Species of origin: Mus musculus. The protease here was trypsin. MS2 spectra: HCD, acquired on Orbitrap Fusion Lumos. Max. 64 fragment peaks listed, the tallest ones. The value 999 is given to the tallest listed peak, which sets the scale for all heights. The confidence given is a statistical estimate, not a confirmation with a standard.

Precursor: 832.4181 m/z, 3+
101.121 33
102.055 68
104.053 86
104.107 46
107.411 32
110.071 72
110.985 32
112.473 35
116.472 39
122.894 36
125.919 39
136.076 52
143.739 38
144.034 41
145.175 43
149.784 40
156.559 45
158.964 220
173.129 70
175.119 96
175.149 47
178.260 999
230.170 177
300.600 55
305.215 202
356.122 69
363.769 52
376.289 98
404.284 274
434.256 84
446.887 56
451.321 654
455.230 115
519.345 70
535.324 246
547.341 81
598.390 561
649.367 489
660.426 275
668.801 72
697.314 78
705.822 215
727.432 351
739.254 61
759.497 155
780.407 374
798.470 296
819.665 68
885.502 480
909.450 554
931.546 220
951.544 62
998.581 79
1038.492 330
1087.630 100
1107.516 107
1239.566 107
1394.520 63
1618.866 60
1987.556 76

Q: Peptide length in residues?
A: It contains 17 residues.

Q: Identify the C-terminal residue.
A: It is lysine (K).

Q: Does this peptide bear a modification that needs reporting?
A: Yes, this peptide carries a TMTpro tag on the N-terminus and a TMTpro tag on K17.

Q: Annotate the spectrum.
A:
ion	m/z
imm. E	102.055
imm. M	104.053
cleaved tag	305.215
a1	376.289
b1	404.284
y1	451.321
b2	535.324
y2	598.390
b3	649.367
y3	727.432
b4	780.407
y4	798.470
y5	885.502
b5	909.450
y6	998.581
b6	1038.492
b7-H2O	1107.516
b8	1239.566

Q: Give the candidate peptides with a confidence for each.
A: (+304.21)-VMNMEESNNGSLSAEFK(+304.21)
Reliability: near certain, 99%
Runners-up: -

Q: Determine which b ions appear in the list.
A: b1, b2, b3, b4, b5, b6 and b8.